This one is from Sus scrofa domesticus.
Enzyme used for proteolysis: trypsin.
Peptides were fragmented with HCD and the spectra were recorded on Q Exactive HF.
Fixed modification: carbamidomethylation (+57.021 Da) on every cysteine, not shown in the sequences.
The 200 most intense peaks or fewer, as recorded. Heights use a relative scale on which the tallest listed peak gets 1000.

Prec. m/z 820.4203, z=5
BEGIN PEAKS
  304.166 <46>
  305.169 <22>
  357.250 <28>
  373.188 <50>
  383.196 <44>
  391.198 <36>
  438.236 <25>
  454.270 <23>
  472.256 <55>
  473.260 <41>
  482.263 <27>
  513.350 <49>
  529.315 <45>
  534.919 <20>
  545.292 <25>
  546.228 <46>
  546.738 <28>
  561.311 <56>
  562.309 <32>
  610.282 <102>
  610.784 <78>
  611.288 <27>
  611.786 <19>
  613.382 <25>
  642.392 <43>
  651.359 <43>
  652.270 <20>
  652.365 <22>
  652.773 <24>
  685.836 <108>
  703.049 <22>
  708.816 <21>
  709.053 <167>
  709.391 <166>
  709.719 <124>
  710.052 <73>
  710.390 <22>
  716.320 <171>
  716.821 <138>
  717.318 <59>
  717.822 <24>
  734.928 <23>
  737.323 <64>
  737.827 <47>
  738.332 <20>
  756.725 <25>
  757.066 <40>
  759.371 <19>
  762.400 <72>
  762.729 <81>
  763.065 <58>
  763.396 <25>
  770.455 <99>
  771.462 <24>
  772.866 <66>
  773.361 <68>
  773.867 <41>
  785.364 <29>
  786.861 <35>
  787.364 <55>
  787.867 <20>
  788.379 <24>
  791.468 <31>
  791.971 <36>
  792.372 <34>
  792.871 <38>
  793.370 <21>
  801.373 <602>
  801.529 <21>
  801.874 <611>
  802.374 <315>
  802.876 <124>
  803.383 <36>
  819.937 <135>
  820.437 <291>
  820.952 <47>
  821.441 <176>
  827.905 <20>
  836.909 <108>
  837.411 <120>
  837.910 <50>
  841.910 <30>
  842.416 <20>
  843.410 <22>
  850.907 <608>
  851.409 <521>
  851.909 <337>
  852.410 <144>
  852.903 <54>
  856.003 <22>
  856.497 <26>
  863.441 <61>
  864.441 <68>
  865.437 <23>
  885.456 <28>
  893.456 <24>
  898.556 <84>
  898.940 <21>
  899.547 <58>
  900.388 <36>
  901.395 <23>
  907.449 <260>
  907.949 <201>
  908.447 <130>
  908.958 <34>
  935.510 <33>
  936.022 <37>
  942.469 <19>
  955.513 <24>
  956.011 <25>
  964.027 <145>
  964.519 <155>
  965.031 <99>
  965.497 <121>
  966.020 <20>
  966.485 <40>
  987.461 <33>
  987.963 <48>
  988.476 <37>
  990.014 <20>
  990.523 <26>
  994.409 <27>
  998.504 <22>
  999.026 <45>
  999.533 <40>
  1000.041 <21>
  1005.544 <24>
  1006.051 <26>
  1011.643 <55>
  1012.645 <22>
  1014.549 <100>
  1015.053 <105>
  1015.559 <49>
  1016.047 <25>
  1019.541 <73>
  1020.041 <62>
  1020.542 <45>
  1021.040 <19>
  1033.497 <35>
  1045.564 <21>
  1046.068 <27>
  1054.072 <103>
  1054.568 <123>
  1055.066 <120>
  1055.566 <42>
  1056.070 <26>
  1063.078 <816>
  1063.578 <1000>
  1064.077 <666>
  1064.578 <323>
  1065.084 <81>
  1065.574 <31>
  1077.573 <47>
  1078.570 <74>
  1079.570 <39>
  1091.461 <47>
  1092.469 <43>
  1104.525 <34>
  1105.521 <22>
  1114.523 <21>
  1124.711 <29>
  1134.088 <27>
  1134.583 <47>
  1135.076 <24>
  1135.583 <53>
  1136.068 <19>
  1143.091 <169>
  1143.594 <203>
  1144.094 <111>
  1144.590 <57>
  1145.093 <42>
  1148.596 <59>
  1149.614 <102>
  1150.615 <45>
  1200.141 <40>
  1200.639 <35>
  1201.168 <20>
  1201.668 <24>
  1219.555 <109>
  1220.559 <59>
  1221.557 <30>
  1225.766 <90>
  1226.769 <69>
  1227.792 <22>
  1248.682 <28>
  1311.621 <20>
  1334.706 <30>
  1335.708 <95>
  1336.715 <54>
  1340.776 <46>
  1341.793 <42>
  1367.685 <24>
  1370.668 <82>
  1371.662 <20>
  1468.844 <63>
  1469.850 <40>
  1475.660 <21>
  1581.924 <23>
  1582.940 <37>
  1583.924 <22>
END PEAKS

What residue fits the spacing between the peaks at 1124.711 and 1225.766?
The residue matching the gap of 101.055 is threonine (T), residue mass 101.048.

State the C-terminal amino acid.
Lysine (K)

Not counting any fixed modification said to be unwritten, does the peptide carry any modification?
None.

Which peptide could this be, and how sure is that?
* KPPDAGGCLHADPDLGVLCPTGCQLQDTLLKQERPIK (very high, 99%)

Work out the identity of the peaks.
ion	m/z
y3	357.250
VLC internal	373.188
b4	438.236
PDLGV internal	482.263
y4	513.350
b12(2+)	610.282
b12(2+)+i	610.784
b12(2+)+2i	611.288
b12(2+)+3i	611.786
y10(2+)	613.382
y5	642.392
y18(3+)	709.053
y18(3+)+i	709.391
b14(2+)	716.320
b14(2+)+i	716.821
b14(2+)+2i	717.318
b14(2+)+3i	717.822
y12(2+)	734.928
y19(3+)	762.400
y19(3+)+i	762.729
y19(3+)+2i	763.065
y19(3+)+3i	763.396
y6	770.455
y6+i	771.462
b15(2+)	772.866
y13(2+)	791.468
y13(2+)+i	791.971
b16-H2O(2+)	792.372
b16-NH3(2+)	792.871
b16-NH3(2+)+i	793.370
b16(2+)	801.373
b16(2+)+i	801.874
b16(2+)+2i	802.374
b16(2+)+3i	802.876
b17-H2O(2+)	841.910
b17-H2O(2+)+i	842.416
b17(2+)	850.907
b17(2+)+i	851.409
b17(2+)+2i	851.909
b17(2+)+3i	852.410
y7	898.556
b18-NH3(2+)	898.940
b18(2+)	907.449
b18(2+)+i	907.949
b18(2+)+2i	908.447
y15(2+)	935.510
y16-NH3(2+)	955.513
y16-NH3(2+)+i	956.011
y16(2+)	964.027
b19(2+)	987.461
b19(2+)+i	987.963
y17-H2O(2+)	1005.544
y17-H2O(2+)+i	1006.051
y8	1011.643
y8+i	1012.645
y17(2+)	1014.549
y17(2+)+i	1015.053
y17(2+)+2i	1015.559
b10	1033.497
y18-H2O(2+)	1054.072
y18-H2O(2+)+i	1054.568
y18-H2O(2+)+2i	1055.066
y18-H2O(2+)+3i	1055.566
y18(2+)	1063.078
y18(2+)+i	1063.578
y18(2+)+2i	1064.077
y18(2+)+3i	1064.578
b11	1104.525
b11+i	1105.521
y9	1124.711
y19-H2O(2+)	1134.088
y19-NH3(2+)	1134.583
y19-NH3(2+)+i	1135.076
y19-NH3(2+)+2i	1135.583
y19(2+)	1143.091
y19(2+)+i	1143.594
y19(2+)+2i	1144.094
y19(2+)+3i	1144.590
b12	1219.555
b12+i	1220.559
b12+2i	1221.557
y10	1225.766
y10+i	1226.769
y11	1340.776
y12	1468.844
y12+i	1469.850
y13	1581.924
y13+i	1582.940